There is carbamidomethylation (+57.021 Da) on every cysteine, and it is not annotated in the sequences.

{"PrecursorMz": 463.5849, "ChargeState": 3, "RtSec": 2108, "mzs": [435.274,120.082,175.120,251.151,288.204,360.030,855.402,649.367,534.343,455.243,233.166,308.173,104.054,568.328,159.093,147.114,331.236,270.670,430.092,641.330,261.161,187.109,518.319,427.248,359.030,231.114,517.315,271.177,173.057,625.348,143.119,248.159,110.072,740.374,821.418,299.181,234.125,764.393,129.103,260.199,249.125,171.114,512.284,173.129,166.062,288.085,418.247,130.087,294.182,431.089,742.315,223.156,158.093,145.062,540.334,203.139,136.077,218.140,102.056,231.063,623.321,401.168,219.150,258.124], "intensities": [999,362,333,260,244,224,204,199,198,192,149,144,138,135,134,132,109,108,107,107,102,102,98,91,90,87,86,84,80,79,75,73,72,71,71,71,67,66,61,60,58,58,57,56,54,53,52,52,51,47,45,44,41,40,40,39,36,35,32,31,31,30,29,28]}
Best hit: LHGFLGDDVFLR
Confidence: confident
Modified residues: none
Molecular formula: C65H97N17O17
Precursor mass error: +5.8 ppm
Intensity explained: 66%
Bond coverage: 10 of 11
From protein: Alpha-1,4 glucan phosphorylase (PYGL, A0A9L0TSV9)
Assigned peaks: 110.07 = immonium H | 120.08 = immonium F | 143.12 = int(LG-CO) | 145.06 = int(GD-CO) | 158.09 = y1-NH3 | 171.11 = int(LG) | 173.06 = int(GD) | 175.12 = y1 | 218.14 = y3²⁺ | 223.16 = a2 | 231.06 = int(DD) | 233.17 = int(FL-CO) | 251.15 = b2 | 261.16 = int(FL) | 271.18 = y2-NH3 | 288.09 = int(GDD) | 288.20 = y2 | 308.17 = b3 | 401.17 = int(LGDD) | 418.25 = y3-NH3 | 427.25 = a4 | 435.27 = y3 | 455.24 = b4 | 517.32 = y4-NH3 | 534.34 = y4 | 540.33 = a5 | 568.33 = b5 | 625.35 = b6 | 649.37 = y5 | 740.37 = b7 | 764.39 = y6 | 821.42 = y7 | 855.40 = b8

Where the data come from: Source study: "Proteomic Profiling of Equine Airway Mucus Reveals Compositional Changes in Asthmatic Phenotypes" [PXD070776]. Taxon: Equus caballus. Sample conditions: material: airway mucus from bronchoalveolar lavage fluid; extract: Alcian Blue precipitated mucus pellet, FASP tryptic digest. Peptides were produced with trypsin as the protease. The instrument was Q Exactive HF, and the fragmentation method was HCD.